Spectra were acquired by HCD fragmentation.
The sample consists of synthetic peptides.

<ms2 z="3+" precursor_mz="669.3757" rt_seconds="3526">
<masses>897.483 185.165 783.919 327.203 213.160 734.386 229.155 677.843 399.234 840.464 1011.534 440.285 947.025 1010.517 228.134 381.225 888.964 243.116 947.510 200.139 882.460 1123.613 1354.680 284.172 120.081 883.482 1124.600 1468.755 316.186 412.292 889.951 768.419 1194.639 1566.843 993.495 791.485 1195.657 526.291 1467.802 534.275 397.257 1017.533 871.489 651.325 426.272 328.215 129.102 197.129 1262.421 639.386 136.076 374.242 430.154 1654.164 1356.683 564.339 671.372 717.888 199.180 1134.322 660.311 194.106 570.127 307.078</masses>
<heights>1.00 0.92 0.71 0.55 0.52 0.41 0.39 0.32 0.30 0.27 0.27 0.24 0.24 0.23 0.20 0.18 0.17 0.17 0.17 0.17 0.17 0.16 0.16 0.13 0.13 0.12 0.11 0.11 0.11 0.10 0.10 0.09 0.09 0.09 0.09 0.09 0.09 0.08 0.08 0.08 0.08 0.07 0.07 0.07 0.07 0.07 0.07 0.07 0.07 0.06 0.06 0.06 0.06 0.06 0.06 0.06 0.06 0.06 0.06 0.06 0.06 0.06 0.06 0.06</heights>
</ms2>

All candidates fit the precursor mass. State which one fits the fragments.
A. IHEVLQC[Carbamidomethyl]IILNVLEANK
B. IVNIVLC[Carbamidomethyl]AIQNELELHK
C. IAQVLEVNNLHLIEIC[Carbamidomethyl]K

Pick B, IVNIVLC[Carbamidomethyl]AIQNELELHK. Matching the b and y ions to the spectrum gives 1 for A, 20 for B and 1 for C.

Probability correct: 99%
Fragment annotation: 129.102 [y1-H2O] | 185.165 [a2] | 200.139 [int(NI-CO)] | 213.160 [b2] | 228.134 [int(NI)] | 284.172 [y2] | 327.203 [b3] | 397.257 [y3] | 412.292 [a4] | 426.272 [int(VNIV)] | 440.285 [b4] | 526.291 [y4] | 639.386 [y5] | 677.843 [y11++] | 734.386 [y12++] | 768.419 [y6] | 783.919 [y13++] | 840.464 [y14++] | 882.460 [y7] | 888.964 [y15-NH3++] | 897.483 [y15++] | 947.025 [y16++] | 993.495 [y8-NH3] | 1010.517 [y8] | 1123.613 [y9] | 1194.639 [y10] | 1354.680 [y11] | 1566.843 [y13]